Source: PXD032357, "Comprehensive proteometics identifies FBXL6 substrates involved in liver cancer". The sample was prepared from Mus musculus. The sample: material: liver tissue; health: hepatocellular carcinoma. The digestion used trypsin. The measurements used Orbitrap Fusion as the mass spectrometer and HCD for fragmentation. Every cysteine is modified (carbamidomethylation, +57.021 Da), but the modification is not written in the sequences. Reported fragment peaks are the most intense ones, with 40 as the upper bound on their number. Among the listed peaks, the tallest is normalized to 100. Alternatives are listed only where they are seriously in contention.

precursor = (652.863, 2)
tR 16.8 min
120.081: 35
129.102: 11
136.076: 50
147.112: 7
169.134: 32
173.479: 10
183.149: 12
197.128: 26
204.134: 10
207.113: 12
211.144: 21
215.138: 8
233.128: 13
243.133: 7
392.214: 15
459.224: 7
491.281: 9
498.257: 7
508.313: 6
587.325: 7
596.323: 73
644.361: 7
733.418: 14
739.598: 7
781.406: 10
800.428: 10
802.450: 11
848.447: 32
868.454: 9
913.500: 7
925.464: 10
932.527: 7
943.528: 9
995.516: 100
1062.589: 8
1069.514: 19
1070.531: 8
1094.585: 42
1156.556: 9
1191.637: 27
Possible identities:
1. IPVFDK(gg)VSTGK | near certain
Explained intensity: 68% | Species: Mus musculus
Peak annotations: 120.081 (imm. F); 129.102 (y1-H2O); 147.112 (y1); 169.134 (internal PV-CO); 183.149 (a2); 197.128 (internal PV); 204.134 (y2); 211.144 (b2); 392.214 (y4); 459.224 (internal PVFD); 491.281 (y5); 498.257 (y8^2+); 596.323 (y10^2+); 733.418 (y6); 800.428 (internal PVFDK(gg)V); 848.447 (y7); 995.516 (y8); 1094.585 (y9); 1191.637 (y10)